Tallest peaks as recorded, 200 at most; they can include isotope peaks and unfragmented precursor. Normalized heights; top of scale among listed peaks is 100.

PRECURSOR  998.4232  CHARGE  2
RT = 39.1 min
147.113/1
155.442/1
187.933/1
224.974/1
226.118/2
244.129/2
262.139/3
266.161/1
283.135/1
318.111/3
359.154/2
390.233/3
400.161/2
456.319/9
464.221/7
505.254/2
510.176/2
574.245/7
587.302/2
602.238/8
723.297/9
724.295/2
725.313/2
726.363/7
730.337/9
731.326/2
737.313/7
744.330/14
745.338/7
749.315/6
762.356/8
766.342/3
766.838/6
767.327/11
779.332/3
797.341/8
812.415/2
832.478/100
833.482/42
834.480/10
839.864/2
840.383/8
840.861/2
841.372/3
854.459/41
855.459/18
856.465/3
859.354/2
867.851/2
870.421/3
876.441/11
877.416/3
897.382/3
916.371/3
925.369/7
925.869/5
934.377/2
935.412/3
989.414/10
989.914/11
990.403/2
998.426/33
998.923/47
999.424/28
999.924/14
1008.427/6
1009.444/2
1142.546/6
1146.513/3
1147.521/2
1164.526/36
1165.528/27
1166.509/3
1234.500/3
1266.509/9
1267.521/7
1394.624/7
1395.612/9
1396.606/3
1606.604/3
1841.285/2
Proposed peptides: {"MADFHKEEMDEQDKDK": "99%"}
PTMs: none
Formula: C82H126N22O32S2
Precursor mass error: -1.6 ppm
Matched intensity: 37%
Backbone bonds with an ion: 11 of 15
Order not shown by the fragments: M1-A2, M9-D10, E11-Q12
Labelled peaks: 147.113: y1; 262.139: y2; 390.233: y3; 505.254: y4; 762.356: y6; 1008.427: y8; 1266.509: y10; 1394.624: y11; 766.342: y12++; 839.864: y13++; 897.382: y14++; 318.111: b3; 602.238: b5; 730.337: b6; 1234.500: b10; 1606.604: b13; 867.851: b14++; 925.369: b15++; 244.129: y2-H2O; 990.403: y8-H2O; 841.372: b7-H2O; 859.354: b14-NH3++; 916.371: b15-H2O++; 574.245: a5; 989.414: p-H2O++; 998.426: p++; 359.154: internal DKD; 400.161: internal DFH; 766.838: y12++ isotope; 925.869: b15++ isotope; 989.914: p-H2O++ isotope; 998.923: p++ isotope; 999.424: p++ 2nd isotope; 999.924: p++ 3rd isotope; 1267.521: y10 isotope

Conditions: Sample organism: Rattus norvegicus. The peptides come from proteins digested with trypsin. The peptide ions were fragmented by HCD; the mass spectrometer was Q Exactive.